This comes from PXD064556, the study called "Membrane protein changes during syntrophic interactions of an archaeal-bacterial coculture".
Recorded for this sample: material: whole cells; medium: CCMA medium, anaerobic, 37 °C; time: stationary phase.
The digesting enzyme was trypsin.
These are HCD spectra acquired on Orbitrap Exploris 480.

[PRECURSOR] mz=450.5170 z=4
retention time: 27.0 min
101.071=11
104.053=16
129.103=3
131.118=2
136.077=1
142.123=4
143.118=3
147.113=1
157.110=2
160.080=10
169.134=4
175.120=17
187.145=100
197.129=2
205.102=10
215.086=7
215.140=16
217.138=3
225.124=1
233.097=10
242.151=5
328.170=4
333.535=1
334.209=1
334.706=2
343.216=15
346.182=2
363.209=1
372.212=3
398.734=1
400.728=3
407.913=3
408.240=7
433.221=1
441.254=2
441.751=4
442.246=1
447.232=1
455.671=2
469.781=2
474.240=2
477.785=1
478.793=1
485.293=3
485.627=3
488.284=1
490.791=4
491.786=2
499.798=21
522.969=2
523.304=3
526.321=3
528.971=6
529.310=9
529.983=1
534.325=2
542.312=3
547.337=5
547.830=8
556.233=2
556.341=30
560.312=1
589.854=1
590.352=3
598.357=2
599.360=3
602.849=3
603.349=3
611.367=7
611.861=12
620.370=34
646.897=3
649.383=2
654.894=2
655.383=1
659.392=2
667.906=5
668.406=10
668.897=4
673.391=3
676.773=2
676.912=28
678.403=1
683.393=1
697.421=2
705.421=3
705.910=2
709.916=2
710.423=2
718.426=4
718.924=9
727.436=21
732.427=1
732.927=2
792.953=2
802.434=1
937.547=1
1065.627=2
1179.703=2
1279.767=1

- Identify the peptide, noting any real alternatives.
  {"TIMTLQLVVDRPTRR": 0.99}

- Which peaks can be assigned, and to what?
  175.120 is y1, 343.216 is y5²⁺, 400.728 is y6²⁺, 499.798 is y8²⁺, 333.535 is y8³⁺, 556.341 is y9²⁺, 620.370 is y10²⁺, 676.912 is y11²⁺, 727.436 is y12²⁺, 485.293 is y12³⁺, 792.953 is y13²⁺, 528.971 is y13³⁺, 215.140 is b2, 346.182 is b3, 447.232 is b4, 560.312 is b5, 542.312 is b14³⁺, 157.110 is y1-H2O, 668.406 is y5-NH3, 334.209 is y5-H2O²⁺, 334.706 is y5-NH3²⁺, 441.254 is y7-H2O²⁺, 441.751 is y7-NH3²⁺, 490.791 is y8-H2O²⁺, 547.337 is y9-H2O²⁺, 547.830 is y9-NH3²⁺, 611.367 is y10-H2O²⁺, 611.861 is y10-NH3²⁺, 667.906 is y11-H2O²⁺, 718.426 is y12-H2O²⁺, 718.924 is y12-NH3²⁺, 197.129 is b2-H2O, 328.170 is b3-H2O, 187.145 is a2, 205.102 is internal MT-CO, 215.086 is internal MT-H2O, 233.097 is internal MT, 242.151 is internal LQ, 474.240 is internal MTLQ, 101.071 is imm. Q, 104.053 is imm. M, 485.627 is y12³⁺ isotope, 529.310 is y13³⁺ isotope